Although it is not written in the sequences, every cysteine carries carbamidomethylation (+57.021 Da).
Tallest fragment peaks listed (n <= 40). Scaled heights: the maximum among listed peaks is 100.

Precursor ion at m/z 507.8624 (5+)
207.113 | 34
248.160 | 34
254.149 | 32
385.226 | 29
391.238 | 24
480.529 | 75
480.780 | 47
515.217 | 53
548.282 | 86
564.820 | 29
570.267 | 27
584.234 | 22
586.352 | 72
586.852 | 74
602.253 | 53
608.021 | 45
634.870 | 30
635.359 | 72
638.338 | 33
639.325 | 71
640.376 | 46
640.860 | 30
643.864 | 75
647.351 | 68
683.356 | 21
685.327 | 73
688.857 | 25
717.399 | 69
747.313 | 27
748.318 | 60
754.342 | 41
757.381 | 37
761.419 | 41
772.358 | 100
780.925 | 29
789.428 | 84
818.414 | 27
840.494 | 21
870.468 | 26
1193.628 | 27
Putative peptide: GLERNDSWGSFDLRAAIVYHTK, 99%
Modified residues: none; Mass error: +3.5 ppm; Matched intensity: 47%; Organism: Homo sapiens; Stretches of unproven order: G1-D6, G9-S10, L13-A16, Y19-H20, T21-K22
Assigned peaks: 248.160 -> y2; 548.282 -> y4; 647.351 -> y5; 254.149 -> y6+++; 586.352 -> y10++; 391.238 -> y10+++; 643.864 -> y11++; 717.399 -> y12++; 789.428 -> y14++; 685.327 -> b6; 772.358 -> b7; 754.342 -> b7-H2O; 515.217 -> int. ERND; 586.852 -> y10++ 13C

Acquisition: Biological source: Homo sapiens. Digestion was done with trypsin. Spectra were acquired by HCD fragmentation.